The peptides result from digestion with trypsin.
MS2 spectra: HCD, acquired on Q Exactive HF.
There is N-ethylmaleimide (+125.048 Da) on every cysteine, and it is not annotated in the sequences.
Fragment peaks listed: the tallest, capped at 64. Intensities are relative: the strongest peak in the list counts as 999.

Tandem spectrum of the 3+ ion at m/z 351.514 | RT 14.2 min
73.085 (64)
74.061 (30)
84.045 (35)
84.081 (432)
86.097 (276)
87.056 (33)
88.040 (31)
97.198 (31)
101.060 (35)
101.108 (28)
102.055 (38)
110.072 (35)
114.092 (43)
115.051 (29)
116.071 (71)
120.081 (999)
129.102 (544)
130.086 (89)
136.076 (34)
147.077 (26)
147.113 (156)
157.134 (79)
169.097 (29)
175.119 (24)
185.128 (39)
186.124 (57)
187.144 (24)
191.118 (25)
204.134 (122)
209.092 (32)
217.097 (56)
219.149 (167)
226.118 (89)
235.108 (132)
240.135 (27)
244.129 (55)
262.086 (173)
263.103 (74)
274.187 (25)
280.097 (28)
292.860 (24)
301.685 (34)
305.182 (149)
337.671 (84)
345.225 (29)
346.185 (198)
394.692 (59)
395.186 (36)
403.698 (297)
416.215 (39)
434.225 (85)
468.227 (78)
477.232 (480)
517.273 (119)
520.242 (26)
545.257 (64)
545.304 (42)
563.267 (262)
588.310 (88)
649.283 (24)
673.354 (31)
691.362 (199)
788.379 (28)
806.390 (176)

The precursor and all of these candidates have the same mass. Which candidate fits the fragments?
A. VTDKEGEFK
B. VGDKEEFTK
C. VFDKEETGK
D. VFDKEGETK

C, sequence VFDKEETGK.

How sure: firm, 99%
Peak identities: 147.113 = y1, 74.061 = y1(2+), 204.134 = y2, 305.182 = y3, 434.225 = y4, 563.267 = y5, 691.362 = y6, 346.185 = y6(2+), 806.390 = y7, 403.698 = y7(2+), 477.232 = y8(2+), 129.102 = y1-H2O, 130.086 = y1-NH3, 186.124 = y2-H2O, 416.215 = y4-H2O, 545.257 = y5-H2O, 673.354 = y6-H2O, 337.671 = y6-NH3(2+), 788.379 = y7-H2O, 394.692 = y7-H2O(2+), 395.186 = y7-NH3(2+), 468.227 = y8-H2O(2+), 219.149 = a2, 235.108 = FD-CO internal, 244.129 = DK internal, 263.103 = FD internal, 520.242 = FDKE internal, 84.045 = imm(E-H2O), 84.081 = imm(K-NH3), 88.040 = imm(D), 101.108 = imm(K), 102.055 = imm(E), 120.081 = imm(F)